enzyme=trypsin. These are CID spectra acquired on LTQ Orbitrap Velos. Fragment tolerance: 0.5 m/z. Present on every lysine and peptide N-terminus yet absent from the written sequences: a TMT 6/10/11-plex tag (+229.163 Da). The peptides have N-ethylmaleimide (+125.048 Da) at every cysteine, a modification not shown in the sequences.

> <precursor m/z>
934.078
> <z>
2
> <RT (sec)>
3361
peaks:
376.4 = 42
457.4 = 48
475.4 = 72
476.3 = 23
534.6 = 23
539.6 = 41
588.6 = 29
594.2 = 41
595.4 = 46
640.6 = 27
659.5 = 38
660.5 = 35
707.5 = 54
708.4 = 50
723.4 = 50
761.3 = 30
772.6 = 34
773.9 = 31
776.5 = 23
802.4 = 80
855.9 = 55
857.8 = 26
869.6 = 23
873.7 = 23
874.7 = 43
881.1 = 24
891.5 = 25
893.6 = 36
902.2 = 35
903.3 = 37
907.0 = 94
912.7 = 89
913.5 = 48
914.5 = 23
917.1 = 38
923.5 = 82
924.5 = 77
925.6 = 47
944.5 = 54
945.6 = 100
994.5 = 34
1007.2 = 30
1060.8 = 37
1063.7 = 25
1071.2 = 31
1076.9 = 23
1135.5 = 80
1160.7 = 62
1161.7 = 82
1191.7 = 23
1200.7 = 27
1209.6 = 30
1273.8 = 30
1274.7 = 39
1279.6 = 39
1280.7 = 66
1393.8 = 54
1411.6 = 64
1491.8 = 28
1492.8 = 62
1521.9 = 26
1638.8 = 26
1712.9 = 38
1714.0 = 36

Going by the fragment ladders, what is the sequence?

Precursor: m/z 934.078; charge: 2+; neutral mass: 1866.141 Da.

For the y series, read from the C-terminus and start from water plus a proton (19.018):
y1 376.4: +357.4 = K(+229.16)
y2 475.4: +99.0 = V
y3 588.6: +113.2 = L/I
y4 659.5: +70.9 = A
y5 772.6: +113.1 = L/I
y6 873.7: +101.1 = T
y7 944.5: +70.8 = A
y9 1160.7: +216.2 = a gap consistent with D + T, or E + S
y10 1273.8: +113.1 = L/I
What is left from the last y ion to MH+: 593.3 = a gap, left open

Beginning at a proton (1.007), read the b ions from the N-terminus:
b2 457.4: +456.4 = a gap consistent with A + R, or L/I + N, or Q + V, after taking off the terminal +229.16
b3 594.2: +136.8 = H
b4 707.5: +113.3 = L/I
b6 923.5: +216.0 = a gap consistent with D + T, or E + S
b7 994.5: +71.0 = A
b(n) 1491.8: +497.3 = a gap, left open
The whole peptide (MH+ - H2O) lies 357.3 above the last b ion, matching K(+229.16)

That gives (456.4 Da)HL(216.0 Da)ATLALVK; these steps do not settle the rest. Leu and Ile weigh the same, so both are written L.

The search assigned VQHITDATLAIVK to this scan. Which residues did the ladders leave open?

- [TMT6plex]-VQ: calculated 456.290, observed 456.4
- TD: calculated 216.075, observed 216.0
The peptide's calculated mass is 1866.134 Da.

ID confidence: very high
Peak labels:
b6	923.5
y2	475.4
y9	1160.7
b4	707.5
y7	944.5
b2	457.4
y1	376.4
b3	594.2
y4	659.5
y5	772.6
b7	994.5
y10	1273.8
y3	588.6
b12	1491.8
b10++	640.6
y12-NH3	1521.9
y2 isotope	476.3
b9-NH3	1191.7
y6	873.7